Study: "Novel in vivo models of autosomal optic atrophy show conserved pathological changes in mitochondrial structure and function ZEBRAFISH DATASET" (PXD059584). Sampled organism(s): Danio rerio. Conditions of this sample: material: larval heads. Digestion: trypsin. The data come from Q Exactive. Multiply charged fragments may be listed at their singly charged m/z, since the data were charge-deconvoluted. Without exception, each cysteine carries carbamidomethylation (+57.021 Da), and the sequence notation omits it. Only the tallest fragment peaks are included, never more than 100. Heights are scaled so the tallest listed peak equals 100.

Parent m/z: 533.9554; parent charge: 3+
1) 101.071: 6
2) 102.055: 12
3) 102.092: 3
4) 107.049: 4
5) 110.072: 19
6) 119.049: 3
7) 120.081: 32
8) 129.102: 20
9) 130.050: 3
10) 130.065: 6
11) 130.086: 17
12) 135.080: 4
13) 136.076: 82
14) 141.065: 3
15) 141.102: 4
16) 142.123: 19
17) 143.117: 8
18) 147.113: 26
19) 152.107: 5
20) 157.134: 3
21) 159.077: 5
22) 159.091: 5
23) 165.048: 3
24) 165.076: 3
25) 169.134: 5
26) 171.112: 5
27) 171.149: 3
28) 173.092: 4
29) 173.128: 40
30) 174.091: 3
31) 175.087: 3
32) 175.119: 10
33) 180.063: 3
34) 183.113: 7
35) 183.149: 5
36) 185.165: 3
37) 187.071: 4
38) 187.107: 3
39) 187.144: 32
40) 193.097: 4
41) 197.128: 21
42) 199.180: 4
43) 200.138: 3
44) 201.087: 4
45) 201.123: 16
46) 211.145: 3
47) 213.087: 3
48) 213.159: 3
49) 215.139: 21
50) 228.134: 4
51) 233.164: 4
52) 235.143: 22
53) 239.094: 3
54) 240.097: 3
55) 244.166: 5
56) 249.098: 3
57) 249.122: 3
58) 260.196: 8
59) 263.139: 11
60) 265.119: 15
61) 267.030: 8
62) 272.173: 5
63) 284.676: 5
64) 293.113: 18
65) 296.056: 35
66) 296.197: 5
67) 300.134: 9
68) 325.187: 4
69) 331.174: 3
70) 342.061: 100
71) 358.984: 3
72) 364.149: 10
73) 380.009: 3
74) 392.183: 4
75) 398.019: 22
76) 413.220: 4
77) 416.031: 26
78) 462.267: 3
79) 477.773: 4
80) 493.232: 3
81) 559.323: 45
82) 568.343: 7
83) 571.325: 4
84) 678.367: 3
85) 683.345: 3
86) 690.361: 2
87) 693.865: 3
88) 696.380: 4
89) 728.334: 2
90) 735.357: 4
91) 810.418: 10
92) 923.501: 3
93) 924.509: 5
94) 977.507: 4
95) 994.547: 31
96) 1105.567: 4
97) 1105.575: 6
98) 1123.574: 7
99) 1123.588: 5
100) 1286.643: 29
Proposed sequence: ITVYEALNHPW(ox)LK
Estimated confidence: 0.60
Runners-up: ITVYEALNHP(ox)WLK, 0.10
Assigned peaks (first sequence): immonium E at 102.055; immonium H at 110.072; y1-H2O at 129.102; y1-NH3 at 130.086; immonium Y at 136.076; y1 at 147.113; immonium W at 159.091; a2 at 187.144; b2-H2O at 197.128; b2 at 215.139; y2 at 260.196; b3-H2O at 296.197; YEA internal at 364.149; VYE internal at 392.183; PW(ox)L internal at 413.220; y3 at 462.267; TVYE internal at 493.232; y4 at 559.323; y5 at 696.380; y6 at 810.418; y7 at 923.501; y8 at 994.547; y9-H2O at 1105.575; y9 at 1123.588; y10 at 1286.643